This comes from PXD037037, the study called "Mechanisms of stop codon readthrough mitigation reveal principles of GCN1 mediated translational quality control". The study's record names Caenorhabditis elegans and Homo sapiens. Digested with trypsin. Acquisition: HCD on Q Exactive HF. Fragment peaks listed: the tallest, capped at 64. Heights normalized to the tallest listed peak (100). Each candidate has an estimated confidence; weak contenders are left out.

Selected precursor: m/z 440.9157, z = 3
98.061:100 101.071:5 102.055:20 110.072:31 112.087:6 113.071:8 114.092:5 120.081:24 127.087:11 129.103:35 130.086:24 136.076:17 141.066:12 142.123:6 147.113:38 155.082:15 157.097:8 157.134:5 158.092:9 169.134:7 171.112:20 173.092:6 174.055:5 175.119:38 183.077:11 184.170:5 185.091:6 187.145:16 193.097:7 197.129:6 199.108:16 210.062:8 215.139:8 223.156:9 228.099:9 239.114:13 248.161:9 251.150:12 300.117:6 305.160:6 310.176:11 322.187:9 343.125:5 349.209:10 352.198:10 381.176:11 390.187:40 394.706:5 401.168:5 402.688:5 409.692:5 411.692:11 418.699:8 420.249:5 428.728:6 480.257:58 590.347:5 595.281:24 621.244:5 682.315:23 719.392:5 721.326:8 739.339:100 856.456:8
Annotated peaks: 147.113: y1, 248.161: y2, 349.209: y3, 420.249: y4, 590.347: y6, 719.392: y7, 856.456: y8, 428.728: y8 2+, 215.139: b2, 352.198: b3, 394.706: b7 2+, 129.103: y1-H2O, 130.086: y1-NH3, 197.129: b2-H2O, 187.145: a2, 102.055: immonium E, 110.072: immonium H
Top hit: LTHLHEGLATTK, firm
Chemical formula: C58H97N17O18; Theoretical neutral mass: 1319.7197 Da; Share of listed intensity explained: 24%; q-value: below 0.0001; Protein: Multifunctional procollagen lysine hydroxylase and glycosyltransferase (let-268, Q20679); Protein's organism: Caenorhabditis elegans; Measured neutral mass: 1319.725 Da